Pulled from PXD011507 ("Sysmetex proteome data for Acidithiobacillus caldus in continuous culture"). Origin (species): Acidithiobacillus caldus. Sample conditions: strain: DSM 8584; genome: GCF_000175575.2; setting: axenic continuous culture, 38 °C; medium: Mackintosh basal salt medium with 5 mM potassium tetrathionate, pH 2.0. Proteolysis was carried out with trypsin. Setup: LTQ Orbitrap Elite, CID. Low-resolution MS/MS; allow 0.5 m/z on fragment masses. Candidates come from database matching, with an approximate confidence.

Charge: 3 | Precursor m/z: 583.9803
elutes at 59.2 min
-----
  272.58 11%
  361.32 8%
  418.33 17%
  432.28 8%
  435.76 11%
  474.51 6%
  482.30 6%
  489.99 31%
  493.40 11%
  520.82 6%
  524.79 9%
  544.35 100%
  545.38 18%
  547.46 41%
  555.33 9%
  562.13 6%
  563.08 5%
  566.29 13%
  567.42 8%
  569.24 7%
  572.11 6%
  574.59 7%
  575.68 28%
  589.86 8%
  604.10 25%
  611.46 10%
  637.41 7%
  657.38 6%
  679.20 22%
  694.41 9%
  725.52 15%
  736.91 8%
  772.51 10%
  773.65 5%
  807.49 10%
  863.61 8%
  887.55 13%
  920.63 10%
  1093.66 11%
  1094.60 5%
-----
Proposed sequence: FFREIGIDDLPSVGGK
ID confidence: strong
Not ruled out: none
PTMs: none
Elemental formula: C80H124N20O24
Bond coverage: 4 of 15
Measured neutral mass: 1748.919 Da
Residues whose order the peaks leave open: F1-I7, P11-K16
What each peak is:
mz,ion
544.35,y6
547.46,b9^2
489.99,b8^2
604.10,b10^2
545.38,y6 iso1
887.55,y9
1093.66,b9
772.51,y8
863.61,b7
432.28,b7^2
657.38,y7
1094.60,b9 iso1
773.65,y8 iso1